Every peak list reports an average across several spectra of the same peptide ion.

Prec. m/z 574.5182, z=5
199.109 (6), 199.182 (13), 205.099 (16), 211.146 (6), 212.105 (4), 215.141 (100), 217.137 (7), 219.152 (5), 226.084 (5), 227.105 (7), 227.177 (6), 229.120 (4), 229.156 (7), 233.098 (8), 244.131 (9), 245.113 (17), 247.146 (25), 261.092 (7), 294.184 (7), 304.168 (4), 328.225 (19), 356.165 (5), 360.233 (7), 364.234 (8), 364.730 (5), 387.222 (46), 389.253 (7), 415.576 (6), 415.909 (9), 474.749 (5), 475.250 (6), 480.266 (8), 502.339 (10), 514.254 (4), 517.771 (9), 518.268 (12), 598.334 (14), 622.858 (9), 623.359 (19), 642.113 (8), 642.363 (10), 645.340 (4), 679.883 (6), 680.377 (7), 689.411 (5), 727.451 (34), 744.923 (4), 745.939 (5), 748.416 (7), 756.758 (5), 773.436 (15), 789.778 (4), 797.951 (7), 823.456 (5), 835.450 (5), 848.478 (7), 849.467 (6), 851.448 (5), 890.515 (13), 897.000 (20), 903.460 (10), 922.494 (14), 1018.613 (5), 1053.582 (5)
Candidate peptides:
  FGVPTVTDIIKELEKPGRDPRPEFK [highly likely, 90%]
Mods: none
Calculated mass: 2867.5545 Da
Source protein: Protein YhgF (yhgF, P46837)
Residues: 610-634
Organism: Escherichia coli
Peak annotations: 205.099 [b2], 294.184 [y2], 304.168 [b3], 387.222 [y6^2], 756.758 [y19^3], 773.436 [y6], 789.778 [y20^3], 823.456 [y21^3], 849.467 [y14^2]

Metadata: The sample comes from Escherichia coli. Fragmented by HCD.